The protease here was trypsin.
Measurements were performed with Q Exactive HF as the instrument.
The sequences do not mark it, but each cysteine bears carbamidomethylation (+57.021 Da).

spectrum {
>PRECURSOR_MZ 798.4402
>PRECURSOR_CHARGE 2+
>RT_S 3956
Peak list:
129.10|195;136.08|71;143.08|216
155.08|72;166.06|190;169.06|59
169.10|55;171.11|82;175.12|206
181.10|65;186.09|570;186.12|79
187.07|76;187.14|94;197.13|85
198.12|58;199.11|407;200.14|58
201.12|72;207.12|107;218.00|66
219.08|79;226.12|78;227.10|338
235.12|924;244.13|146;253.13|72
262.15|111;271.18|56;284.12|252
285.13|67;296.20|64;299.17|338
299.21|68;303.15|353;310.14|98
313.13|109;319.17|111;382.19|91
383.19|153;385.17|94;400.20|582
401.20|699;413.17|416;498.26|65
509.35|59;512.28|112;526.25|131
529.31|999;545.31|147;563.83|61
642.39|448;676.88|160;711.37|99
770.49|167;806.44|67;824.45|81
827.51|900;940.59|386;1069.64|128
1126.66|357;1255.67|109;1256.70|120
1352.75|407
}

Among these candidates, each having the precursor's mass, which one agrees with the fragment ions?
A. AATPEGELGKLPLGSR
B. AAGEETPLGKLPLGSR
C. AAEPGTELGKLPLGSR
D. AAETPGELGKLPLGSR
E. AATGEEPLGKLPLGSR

A

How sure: high
Peaks accounted for: y_1 175.12; y_2 262.15; y_3 319.17; y_5 529.31; y_6 642.39; y_7 770.49; y_8 827.51; y_9 940.59; y_10 1069.64; y_11 1126.66; y_11^2 563.83; y_13 1352.75; y_13^2 676.88; b_2 143.08; b_3 244.13; y_5-17 512.28; b_3-18 226.12; int PEG 284.12; int LGK 299.21; int TPEG 385.17; int PEGE 413.17; int PEGEL 526.25